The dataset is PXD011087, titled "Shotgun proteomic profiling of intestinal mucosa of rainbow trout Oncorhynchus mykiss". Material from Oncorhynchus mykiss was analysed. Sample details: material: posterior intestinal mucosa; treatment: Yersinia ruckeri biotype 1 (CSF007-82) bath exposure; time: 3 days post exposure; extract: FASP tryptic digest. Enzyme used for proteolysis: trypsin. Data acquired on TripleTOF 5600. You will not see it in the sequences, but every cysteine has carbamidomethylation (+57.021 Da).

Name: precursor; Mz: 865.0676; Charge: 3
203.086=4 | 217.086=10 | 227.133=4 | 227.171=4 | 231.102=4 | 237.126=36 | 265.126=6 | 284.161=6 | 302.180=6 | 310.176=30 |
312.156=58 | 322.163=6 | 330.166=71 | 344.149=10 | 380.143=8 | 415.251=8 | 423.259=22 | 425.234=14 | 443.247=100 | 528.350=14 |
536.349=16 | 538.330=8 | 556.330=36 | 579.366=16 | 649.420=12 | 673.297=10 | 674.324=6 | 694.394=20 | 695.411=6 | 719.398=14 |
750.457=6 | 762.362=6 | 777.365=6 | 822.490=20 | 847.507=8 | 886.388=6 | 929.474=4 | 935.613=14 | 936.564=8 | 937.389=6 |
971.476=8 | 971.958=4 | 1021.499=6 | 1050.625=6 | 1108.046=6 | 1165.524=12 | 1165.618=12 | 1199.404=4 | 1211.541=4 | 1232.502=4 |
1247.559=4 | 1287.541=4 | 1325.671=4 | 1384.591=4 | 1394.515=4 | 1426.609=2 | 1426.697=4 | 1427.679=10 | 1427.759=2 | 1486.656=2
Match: TYDATTHFETTCDDIKDIYKR, probability 0.90
PTMs: only the fixed ones
Molecular formula: C112H169N29O40S
Precursor error: +0.3 ppm
Intensity explained: 17%
Bond coverage: 9 of 20
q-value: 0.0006
Labelled peaks:
237.126 → a2
380.143 → b3
579.366 → y4
694.394 → y5
822.490 → y6
937.389 → b8
1021.499 → y16^2
1165.618 → y9
1325.671 → y10
1426.697 → y11